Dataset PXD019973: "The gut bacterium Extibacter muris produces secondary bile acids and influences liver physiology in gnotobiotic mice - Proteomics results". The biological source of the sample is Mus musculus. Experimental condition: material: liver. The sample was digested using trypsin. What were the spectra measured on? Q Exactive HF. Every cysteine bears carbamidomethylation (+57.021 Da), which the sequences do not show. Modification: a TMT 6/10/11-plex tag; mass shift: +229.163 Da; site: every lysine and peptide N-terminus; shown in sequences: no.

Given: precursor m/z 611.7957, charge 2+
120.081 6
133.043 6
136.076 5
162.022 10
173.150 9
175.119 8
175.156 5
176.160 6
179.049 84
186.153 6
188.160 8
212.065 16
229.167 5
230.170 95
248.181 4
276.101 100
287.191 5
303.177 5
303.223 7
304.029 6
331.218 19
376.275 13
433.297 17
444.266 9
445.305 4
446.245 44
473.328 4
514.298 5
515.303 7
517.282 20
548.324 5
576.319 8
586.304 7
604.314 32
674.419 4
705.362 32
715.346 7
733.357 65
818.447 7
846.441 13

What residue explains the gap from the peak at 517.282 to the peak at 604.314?
The peaks are 87.032 apart, matching serine (S) with residue mass 87.032.

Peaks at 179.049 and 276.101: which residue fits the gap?
A residue mass of 97.053, that of proline (P), matches the observed gap of 97.052.

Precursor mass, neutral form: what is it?
By the relation M = (m/z − 1.00728) × 2, M is 1221.577 Da.

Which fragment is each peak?
179.049 [y(1) +C], 276.101 [y(2) +P], 331.218 [b(1) +T], 446.245 [b(2) +D], 517.282 [b(3) +A], 604.314 [b(4) +S], 733.357 [b(5) +E], 846.441 [b(6) +L], 586.304 [b(4)-H2O], 715.346 [b(5)-H2O], 303.223 [a(1)], 576.319 [a(4)], 705.362 [a(5)], 818.447 [a(6)], 133.043 [C(cam) immonium], 230.170 [tag ion]

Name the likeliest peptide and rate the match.
1. TDASELTPC (prob. 99%)

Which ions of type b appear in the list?
b1, b2, b3, b4, b5 and b6.

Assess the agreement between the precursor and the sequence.
The theoretical m/z is 611.7948, which gives an error of +1.5 ppm.